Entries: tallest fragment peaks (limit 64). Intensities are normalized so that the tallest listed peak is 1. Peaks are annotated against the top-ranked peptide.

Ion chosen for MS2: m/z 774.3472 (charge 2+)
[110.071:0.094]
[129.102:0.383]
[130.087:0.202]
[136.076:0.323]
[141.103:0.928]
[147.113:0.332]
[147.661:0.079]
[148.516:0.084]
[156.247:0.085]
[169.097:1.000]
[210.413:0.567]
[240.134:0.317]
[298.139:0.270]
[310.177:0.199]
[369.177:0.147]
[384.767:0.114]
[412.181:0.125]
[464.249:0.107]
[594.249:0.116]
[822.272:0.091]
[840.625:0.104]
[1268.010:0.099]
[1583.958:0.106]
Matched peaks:
mz,ion
169.097,b2
141.103,a2
129.102,y1-H2O
147.113,y1
136.076,imm. Y
240.134,b3
298.139,PAE internal
130.087,y1-NH3
310.177,y2
369.177,b4
412.181,PAEN internal
594.249,b6-NH3
464.249,y4-CH4SO
Suggested sequence: APAENQYM[Oxidation]VM[Oxidation]AYK - 0.90
Modified residues: oxidation on M8 and oxidation on M10
Calculated monoisotopic mass: 1546.6796 Da
Precursor error: +0.2 ppm
Intensity explained: 76%
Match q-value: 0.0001
Neutral mass: 1546.680 Da

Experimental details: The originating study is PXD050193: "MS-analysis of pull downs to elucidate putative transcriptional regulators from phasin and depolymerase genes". Organism(s): Cupriavidus necator H16. The sample: strain: Re2058/pCB113 (derived from H16); material: promoter pull-down eluate from crude protein extract; medium: mineral salts medium with canola oil and urea; treatment: promoter DNA pull-down. Protein digestion was performed with trypsin. Acquisition was done on Q Exactive HF. These are deconvoluted peaks, so an ion of higher charge, the precursor included, can appear at its 1+ m/z.